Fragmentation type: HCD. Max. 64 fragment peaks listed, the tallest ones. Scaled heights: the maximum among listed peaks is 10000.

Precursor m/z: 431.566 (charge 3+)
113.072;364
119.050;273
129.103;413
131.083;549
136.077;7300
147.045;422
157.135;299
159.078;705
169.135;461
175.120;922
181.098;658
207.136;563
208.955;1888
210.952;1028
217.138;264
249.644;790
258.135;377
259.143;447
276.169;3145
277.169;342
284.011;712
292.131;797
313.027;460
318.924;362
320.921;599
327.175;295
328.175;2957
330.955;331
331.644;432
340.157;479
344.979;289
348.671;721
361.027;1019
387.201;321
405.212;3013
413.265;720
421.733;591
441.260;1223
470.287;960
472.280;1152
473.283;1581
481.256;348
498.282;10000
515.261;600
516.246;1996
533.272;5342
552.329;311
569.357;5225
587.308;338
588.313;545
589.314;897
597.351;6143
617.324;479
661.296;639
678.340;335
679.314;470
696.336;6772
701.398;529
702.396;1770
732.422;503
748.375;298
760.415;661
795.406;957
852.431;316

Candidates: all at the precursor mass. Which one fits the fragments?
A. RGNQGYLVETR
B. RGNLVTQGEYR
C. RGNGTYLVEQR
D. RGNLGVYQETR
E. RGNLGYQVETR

D, sequence RGNLGVYQETR. Ion matches (b and y): 4 for A, 4 for B, 2 for C, 14 for D and 9 for E.

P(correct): 99%
Fragment assignments: 175.120: y(1); 276.169: y(2); 405.212: y(3); 533.272: y(4); 696.336: y(5); 348.671: y(5) 2+; 795.406: y(6); 852.431: y(7); 328.175: b(3); 441.260: b(4); 498.282: b(5); 249.644: b(5) 2+; 597.351: b(6); 760.415: b(7); 259.143: y(2)-NH3; 387.201: y(3)-H2O; 515.261: y(4)-H2O; 516.246: y(4)-NH3; 258.135: y(4)-H2O 2+; 679.314: y(5)-NH3; 340.157: y(5)-NH3 2+; 481.256: b(5)-NH3; 413.265: a(4); 470.287: a(5); 569.357: a(6); 732.422: a(7); 292.131: int YQ; 136.077: Y immonium